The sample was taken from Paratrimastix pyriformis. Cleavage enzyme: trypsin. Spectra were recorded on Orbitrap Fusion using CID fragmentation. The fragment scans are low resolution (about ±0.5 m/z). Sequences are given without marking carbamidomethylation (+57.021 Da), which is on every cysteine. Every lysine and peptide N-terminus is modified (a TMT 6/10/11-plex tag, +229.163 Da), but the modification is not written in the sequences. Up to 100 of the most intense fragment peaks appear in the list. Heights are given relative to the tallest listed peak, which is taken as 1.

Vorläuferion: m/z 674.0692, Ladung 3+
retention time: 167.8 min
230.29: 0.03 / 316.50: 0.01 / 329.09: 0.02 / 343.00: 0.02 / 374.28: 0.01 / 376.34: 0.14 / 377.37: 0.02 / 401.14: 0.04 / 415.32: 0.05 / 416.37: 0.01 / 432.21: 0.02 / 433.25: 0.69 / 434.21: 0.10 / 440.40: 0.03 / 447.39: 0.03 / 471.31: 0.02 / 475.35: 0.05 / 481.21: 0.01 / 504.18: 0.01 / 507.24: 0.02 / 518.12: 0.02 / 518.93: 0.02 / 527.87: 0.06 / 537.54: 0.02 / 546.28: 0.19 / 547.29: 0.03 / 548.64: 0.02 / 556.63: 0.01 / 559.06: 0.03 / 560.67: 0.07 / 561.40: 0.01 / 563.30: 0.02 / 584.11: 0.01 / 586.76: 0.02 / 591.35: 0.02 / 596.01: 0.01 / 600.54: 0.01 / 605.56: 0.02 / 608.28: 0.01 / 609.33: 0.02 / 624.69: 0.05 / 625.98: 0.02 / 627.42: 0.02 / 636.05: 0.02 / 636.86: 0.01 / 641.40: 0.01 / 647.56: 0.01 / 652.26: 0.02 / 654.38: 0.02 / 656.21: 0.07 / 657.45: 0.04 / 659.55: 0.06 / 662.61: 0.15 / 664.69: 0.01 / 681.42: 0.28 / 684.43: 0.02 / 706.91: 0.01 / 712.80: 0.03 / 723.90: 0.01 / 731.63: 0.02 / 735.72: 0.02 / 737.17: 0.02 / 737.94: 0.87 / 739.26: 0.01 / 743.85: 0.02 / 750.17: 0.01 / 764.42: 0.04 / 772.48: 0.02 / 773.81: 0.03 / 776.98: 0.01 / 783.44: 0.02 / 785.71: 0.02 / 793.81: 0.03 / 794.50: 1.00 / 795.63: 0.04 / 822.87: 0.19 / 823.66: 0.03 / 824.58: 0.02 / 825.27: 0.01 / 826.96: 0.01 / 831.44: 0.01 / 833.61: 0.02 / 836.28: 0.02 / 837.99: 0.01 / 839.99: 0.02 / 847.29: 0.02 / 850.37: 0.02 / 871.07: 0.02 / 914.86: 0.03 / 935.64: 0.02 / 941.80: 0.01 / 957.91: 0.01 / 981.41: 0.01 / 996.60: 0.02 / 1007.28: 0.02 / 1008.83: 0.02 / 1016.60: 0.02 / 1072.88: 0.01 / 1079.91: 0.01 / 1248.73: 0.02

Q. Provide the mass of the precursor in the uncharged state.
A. In daltons, 2019.186, from (m/z − 1.00728) × 3.

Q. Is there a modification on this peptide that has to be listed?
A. No, none.

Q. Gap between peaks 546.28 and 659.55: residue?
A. With a residue mass of 113.08, leucine or isoleucine (L/I) matches the gap of 113.27.

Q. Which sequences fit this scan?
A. FLEMEQLQLILGK
Probability correct: 0.99

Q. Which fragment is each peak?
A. 376.34: y1, 415.32: y2-H2O, 416.37: y2-H2O 13C, 433.25: y2, 434.21: y2 13C, 546.28: y3, 547.29: y3 13C, 591.35: a3, 659.55: y4, 681.42: b9 2+, 737.94: b10 2+, 794.50: b11 2+, 822.87: y12 2+ or b12 2+

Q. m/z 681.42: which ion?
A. At m/z 681.42 the ion is b9 2+, which denotes the first 9 residues (FLEMEQLQL), charge 2+.